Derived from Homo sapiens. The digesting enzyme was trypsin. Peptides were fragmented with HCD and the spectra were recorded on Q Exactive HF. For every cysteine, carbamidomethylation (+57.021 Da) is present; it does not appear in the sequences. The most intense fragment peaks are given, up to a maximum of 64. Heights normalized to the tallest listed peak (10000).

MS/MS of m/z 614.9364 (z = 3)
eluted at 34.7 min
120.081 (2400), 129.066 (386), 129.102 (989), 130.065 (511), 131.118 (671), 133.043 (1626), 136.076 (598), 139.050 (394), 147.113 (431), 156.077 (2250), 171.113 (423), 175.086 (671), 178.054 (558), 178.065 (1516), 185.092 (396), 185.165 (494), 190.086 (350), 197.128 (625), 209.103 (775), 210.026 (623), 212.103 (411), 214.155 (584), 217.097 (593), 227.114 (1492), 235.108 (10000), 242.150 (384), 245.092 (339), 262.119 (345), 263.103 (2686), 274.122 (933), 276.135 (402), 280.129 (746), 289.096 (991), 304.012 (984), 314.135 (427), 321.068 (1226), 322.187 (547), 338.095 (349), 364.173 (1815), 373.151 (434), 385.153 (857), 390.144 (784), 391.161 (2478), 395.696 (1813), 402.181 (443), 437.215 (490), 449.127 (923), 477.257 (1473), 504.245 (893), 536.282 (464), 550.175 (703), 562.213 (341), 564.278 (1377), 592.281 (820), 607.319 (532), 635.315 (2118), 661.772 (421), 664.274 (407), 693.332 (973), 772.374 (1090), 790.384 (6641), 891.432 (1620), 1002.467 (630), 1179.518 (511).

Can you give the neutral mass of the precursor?
With 1.00728 as the proton mass, (m/z − 1.00728) × 3 = 1841.787 Da.

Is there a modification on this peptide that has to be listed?
No, none.

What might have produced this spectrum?
* DFQLCCQTPTDLHAH (0.99)

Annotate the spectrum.
156.08 -> y1 | 227.11 -> y2 | 364.17 -> y3 | 477.26 -> y4 | 592.28 -> y5 | 693.33 -> y6 | 790.38 -> y7 | 395.70 -> y7++ | 891.43 -> y8 | 1179.52 -> y10 | 263.10 -> b2 | 391.16 -> b3 | 504.25 -> b4 | 664.27 -> b5 | 209.10 -> y2-H2O | 772.37 -> y7-H2O | 437.22 -> y8-H2O++ | 1002.47 -> y9-NH3 | 661.77 -> y11-NH3++ | 245.09 -> b2-H2O | 373.15 -> b3-H2O | 235.11 -> a2 | 214.16 -> int(QL-CO) | 242.15 -> int(QL) | 274.12 -> int(LC) | 276.14 -> int(FQ) | 289.10 -> int(CQ) | 314.14 -> int(PTD) | 321.07 -> int(CC) | 322.19 -> int(LHA) | 390.14 -> int(CQT) | 402.18 -> int(QLC) | 449.13 -> int(CCQ) | 550.18 -> int(CCQT) | 562.21 -> int(QLCC) | 564.28 -> int(PTDLH) | 635.32 -> int(PTDLHA) | 120.08 -> Imm-F | 133.04 -> Imm-C(cam)

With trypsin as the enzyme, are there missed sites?
No.

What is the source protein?
NACHT, LRR and PYD domains-containing protein 11 (NLRP11, P59045), residues 358 to 372.

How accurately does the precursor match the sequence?
We calculate m/z 614.9348, so the error is +2.6 ppm.

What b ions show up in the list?
b2, b3, b4 and b5.